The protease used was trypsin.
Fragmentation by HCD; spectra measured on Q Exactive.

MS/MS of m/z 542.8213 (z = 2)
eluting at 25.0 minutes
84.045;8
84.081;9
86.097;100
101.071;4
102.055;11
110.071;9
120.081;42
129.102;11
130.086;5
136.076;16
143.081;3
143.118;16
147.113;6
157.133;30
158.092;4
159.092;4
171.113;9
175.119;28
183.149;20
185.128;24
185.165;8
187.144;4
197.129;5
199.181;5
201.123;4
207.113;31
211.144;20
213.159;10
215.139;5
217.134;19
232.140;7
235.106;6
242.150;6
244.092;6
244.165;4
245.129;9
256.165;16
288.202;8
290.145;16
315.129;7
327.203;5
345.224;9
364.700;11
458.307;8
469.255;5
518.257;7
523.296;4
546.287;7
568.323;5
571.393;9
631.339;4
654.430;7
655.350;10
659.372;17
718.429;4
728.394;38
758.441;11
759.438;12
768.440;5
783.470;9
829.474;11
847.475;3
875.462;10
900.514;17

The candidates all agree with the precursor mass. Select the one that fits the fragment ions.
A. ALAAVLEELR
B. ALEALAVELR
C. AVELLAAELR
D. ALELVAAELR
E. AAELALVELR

Answer A: ALAAVLEELR.

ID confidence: 99%
Assigned peaks: y1 = 175.119; y2 = 288.202; y4 = 546.287; y5 = 659.372; y6 = 758.441; y7 = 829.474; y8 = 900.514; b2 = 185.128; b3 = 256.165; b4 = 327.203; y1-NH3 = 158.092; a2 = 157.133; internal AAV = 242.150; E-H2O immonium = 84.045; L/I immonium = 86.097; E immonium = 102.055
Looks chimeric with: SFEM[+15.9949]LILGR, 2+, precursor 541.29. Ions: y2 = 232.140; b2 = 235.106; y3 = 345.224; y4 = 458.307; y5 = 571.393; y6 = 718.429; y7 = 847.475